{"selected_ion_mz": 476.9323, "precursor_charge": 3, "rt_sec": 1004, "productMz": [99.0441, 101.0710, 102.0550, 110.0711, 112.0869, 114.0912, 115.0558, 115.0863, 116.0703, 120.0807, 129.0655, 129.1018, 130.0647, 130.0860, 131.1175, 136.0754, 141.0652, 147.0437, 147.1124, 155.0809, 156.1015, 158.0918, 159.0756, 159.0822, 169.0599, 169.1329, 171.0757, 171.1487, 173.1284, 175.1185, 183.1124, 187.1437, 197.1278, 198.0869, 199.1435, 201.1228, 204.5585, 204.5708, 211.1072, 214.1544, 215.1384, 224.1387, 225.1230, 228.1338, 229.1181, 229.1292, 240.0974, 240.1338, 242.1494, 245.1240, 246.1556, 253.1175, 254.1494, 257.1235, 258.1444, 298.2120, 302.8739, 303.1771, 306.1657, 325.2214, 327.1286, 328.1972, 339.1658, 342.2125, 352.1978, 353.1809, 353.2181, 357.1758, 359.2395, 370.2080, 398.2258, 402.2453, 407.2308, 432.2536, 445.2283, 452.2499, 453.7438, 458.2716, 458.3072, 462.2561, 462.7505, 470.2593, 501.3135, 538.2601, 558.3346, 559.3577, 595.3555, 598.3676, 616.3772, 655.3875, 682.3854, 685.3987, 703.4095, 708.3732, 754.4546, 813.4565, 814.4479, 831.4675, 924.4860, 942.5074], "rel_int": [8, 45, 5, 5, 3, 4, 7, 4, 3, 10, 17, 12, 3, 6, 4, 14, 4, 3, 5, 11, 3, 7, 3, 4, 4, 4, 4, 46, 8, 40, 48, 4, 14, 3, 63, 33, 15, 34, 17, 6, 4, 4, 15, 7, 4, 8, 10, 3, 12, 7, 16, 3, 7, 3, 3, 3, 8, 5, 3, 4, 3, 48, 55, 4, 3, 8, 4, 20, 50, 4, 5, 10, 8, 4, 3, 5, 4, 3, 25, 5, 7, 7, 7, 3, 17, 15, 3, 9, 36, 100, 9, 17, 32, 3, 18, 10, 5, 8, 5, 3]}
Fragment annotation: 175.12 y(1) +R | 246.16 y(2) +A | 359.24 y(3) +L | 458.31 y(4) +V | 559.36 y(5) +T | 616.38 y(6) +G | 703.41 y(7) +S | 831.47 y(8) +Q | 229.12 b(2) +EV | 357.18 b(3) +Q | 470.26 b(4) +L | 158.09 y(1)-17 | 229.13 y(2)-17 | 342.21 y(3)-17 | 598.37 y(6)-18 | 685.40 y(7)-18 | 813.46 y(8)-18 | 814.45 y(8)-17 | 407.23 y(8)-18^2+ | 942.51 y(9)-17 | 211.11 b(2)-18 | 339.17 b(3)-18 | 452.25 b(4)-18 | 708.37 b(6)-18 | 102.06 a(1) | 201.12 a(2) | 240.13 internal GTV-18 | 258.14 internal GTV | 370.21 internal QLQ | 101.07 Q immonium | 112.09 R-17 immonium
Putative peptide: EVQLQQSGTVLAR [high, 99%]
Elemental formula: C60H105N19O21
Monoisotopic mass: 1427.7732 Da
Matched intensity: 40%
Backbone bonds with an ion: 11 of 12
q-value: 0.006
Protein match: Immunoglobulin heavy variable V1-5 (Ighv1-5, A0A0A6YWG2)
Order taken from the database: E1-V2

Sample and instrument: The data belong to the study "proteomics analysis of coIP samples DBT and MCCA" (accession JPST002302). The material is from Mus musculus. The sample: treatment: IgG control pull-down. Proteolytic enzyme: trypsin. The measurements used Q Exactive as the mass spectrometer and HCD for fragmentation.